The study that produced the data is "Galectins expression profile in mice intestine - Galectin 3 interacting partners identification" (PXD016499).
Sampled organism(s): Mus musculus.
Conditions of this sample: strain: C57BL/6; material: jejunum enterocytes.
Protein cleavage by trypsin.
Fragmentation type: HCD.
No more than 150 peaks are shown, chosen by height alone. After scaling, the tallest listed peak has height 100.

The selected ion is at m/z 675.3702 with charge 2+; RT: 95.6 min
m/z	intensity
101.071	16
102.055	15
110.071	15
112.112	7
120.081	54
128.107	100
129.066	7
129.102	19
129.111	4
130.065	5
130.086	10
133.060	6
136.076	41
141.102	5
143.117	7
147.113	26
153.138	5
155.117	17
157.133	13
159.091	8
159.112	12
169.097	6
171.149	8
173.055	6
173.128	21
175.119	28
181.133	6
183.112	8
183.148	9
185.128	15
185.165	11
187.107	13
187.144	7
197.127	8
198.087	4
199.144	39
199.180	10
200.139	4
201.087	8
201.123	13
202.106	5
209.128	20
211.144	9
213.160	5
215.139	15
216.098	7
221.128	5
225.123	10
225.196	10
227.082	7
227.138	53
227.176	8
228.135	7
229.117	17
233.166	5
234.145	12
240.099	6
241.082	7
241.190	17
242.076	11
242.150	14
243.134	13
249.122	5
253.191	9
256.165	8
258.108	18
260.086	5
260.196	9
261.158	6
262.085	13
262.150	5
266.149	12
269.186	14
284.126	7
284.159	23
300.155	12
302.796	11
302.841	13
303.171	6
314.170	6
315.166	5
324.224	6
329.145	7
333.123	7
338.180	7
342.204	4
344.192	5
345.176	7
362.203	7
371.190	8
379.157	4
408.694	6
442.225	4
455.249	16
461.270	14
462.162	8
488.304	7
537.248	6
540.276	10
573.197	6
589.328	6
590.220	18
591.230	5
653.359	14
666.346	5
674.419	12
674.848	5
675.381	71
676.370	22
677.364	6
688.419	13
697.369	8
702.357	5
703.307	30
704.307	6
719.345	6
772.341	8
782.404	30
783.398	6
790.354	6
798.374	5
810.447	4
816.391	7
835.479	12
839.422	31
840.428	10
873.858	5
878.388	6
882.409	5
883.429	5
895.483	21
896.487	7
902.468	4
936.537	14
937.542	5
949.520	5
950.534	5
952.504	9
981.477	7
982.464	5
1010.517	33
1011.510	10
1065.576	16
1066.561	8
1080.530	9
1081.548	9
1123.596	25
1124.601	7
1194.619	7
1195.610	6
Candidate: [Acetyl]-LALDIEITTYR
Probability correct: 0.85
Also possible: none found
Molecular formula: C61H100N14O20 | Mass error: +1.5 ppm | Protein match: Keratin, type II cytoskeletal 8 (Krt8, P11679) | Position in protein: 388-398 | Order taken from the database: none
Peak assignments:
* 102.06 = E immonium
* 128.11 = a1
* 129.11 = a1 13C
* 136.08 = Y immonium
* 175.12 = y1
* 199.14 = a2
* 209.13 = b2-H2O
* 227.14 = b2
* 300.16 = internal-ALD
* 338.18 = y2
* 342.20 = internal-LDI
* 455.25 = b4
* 540.28 = y4
* 653.36 = y5
* 697.37 = b6
* 782.40 = y6
* 895.48 = y7
* 896.49 = y7 13C
* 1010.52 = y8
* 1123.60 = y9
* 1124.60 = y9 13C
* 1194.62 = y10